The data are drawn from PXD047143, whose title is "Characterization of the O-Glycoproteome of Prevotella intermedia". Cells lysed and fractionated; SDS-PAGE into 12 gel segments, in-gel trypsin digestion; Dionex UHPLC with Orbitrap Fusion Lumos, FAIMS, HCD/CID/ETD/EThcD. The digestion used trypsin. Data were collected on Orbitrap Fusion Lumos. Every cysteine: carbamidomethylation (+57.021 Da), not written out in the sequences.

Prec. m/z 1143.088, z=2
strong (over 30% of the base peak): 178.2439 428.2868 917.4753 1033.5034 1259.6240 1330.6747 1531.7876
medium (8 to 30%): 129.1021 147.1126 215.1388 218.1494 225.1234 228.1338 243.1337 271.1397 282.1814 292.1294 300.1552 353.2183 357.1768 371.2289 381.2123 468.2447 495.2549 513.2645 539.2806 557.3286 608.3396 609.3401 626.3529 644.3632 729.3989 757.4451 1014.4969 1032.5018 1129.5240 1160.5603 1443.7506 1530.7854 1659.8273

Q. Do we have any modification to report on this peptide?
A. Yes. Modification list: deamidation on N13.

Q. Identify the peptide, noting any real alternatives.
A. {"EIGVNLESLAVQN[Deamidated]CISEPLAK": "almost certain, 98%"}

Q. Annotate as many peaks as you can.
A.
147.11  y1
218.15  y2
428.29  y4
557.33  y5
644.36  y6
757.45  y7
917.48  y8
1032.50  y9
1160.56  y10
1259.62  y11
1330.67  y12
1443.75  y13
1530.79  y14
1659.83  y15
243.13  b2
300.16  b3
513.26  b5
626.35  b6
129.10  y1-H2O
1014.50  y9-H2O
225.12  b2-H2O
381.21  b4-H2O
495.25  b5-H2O
608.34  b6-H2O
215.14  a2
228.13  int NL
271.14  int GVN
282.18  int PLA
357.18  int NLE
371.23  int SLAV
1033.50  y9 13C
1531.79  y14 13C

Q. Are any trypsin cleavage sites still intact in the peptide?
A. No missed cleavages.

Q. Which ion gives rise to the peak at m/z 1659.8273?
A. It is y15 at m/z 1659.8273: the last 15 residues (ESLAVQNCISEPLAK), charge 1+.

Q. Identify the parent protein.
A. Hemin-binding protein (CUC04_06160, A0A2G9IGV6), residues 552 to 572 (not unique: other genes encoding it, 3).

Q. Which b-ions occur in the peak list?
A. b2, b3, b5 and b6.